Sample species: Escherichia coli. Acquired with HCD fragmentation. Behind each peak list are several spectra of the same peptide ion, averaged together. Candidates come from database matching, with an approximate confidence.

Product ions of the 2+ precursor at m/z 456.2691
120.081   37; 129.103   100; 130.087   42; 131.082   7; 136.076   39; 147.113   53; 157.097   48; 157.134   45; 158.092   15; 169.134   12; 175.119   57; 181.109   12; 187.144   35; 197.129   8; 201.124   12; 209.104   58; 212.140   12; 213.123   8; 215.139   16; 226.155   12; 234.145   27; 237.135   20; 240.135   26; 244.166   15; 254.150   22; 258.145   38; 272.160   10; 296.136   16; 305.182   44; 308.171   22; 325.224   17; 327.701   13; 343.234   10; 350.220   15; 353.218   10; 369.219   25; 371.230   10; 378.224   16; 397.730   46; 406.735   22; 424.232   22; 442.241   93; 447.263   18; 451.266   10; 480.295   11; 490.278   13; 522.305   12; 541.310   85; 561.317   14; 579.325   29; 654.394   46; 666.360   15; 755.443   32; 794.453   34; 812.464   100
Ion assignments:
a2: 129.103
y1-NH3: 130.087
y1: 147.113
b2: 157.097
int(HA-CO): 181.109
int(TL-CO): 187.144
int(TL-H2O): 197.129
int(HA): 209.104
int(TL): 215.139
y2: 234.145
int(VH): 237.135
b3-H2O: 240.135
int(GTL-H2O): 254.150
b3: 258.145
int(GTL): 272.160
int(HAS): 296.136
y3: 305.182
int(VHA): 308.171
y6++: 327.701
a4: 343.234
int(LVH): 350.220
b4-H2O: 353.218
y7-H2O++: 369.219
b4: 371.230
y7++: 378.224
y8-H2O++: 397.730
y8++: 406.735
y4-H2O: 424.232
y4: 442.241
prec-H2O++: 447.263
int(TLVH): 451.266
y5: 541.310
y6: 654.394
y7: 755.443
y8-H2O: 794.453
y8: 812.464
Matches:
* VGTLVHASK (99%)
PTMs: none
Calculated mass: 910.5236 Da
Intensity explained: 76%
From protein: Arginine N-succinyltransferase (astA, P0AE37)
Taxon: Escherichia coli
Order not shown by the fragments: none